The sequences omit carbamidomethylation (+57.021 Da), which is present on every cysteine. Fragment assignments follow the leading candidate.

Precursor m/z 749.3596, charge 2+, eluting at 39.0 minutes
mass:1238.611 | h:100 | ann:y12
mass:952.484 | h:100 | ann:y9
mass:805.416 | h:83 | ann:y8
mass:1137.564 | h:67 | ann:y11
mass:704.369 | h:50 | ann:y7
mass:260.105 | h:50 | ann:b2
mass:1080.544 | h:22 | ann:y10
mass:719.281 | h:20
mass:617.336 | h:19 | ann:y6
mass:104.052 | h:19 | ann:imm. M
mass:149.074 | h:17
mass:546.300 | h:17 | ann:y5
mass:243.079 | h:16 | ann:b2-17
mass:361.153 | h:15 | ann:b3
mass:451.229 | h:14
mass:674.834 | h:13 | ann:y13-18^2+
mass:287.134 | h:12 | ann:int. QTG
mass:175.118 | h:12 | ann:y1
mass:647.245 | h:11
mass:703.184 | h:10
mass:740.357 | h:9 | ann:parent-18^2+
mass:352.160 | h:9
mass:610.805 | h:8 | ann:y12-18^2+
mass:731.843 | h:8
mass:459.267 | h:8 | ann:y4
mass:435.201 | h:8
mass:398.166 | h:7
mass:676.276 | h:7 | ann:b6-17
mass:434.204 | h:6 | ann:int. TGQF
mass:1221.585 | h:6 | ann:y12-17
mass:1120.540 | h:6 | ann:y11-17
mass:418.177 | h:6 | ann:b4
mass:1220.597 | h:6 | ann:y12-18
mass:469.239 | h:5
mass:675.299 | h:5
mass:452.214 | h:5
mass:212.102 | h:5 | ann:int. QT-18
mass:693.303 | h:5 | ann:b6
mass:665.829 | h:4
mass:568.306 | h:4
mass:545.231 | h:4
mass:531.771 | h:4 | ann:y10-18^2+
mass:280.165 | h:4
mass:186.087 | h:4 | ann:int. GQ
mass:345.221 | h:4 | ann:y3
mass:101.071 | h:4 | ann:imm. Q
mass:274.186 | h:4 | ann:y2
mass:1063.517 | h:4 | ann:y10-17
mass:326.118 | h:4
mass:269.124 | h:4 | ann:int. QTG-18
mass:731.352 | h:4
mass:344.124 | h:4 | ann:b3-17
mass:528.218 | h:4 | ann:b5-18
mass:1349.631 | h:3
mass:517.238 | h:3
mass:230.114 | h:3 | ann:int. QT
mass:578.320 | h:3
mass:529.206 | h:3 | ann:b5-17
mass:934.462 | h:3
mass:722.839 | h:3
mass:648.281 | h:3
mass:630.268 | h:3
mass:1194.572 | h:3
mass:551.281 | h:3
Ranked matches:
- MQTGQFTSASNAVR	secure, 99%
PTMs: none | Formula: C61H100N20O22S | Calculated mass: 1496.7042 Da | Precursor error: +0.3 ppm | Explained intensity: 81% | Cleavages seen: 12 of 13 | Order not shown by the fragments: M1-Q2

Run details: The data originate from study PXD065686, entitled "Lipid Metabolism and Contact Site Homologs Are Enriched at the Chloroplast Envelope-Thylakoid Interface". Source species: Lathyrus oleraceus. Sample conditions: material: chloroplast membrane fraction; extract: sucrose gradient membrane fraction, in-gel tryptic digest. enzyme=trypsin. Instrument = Orbitrap Eclipse.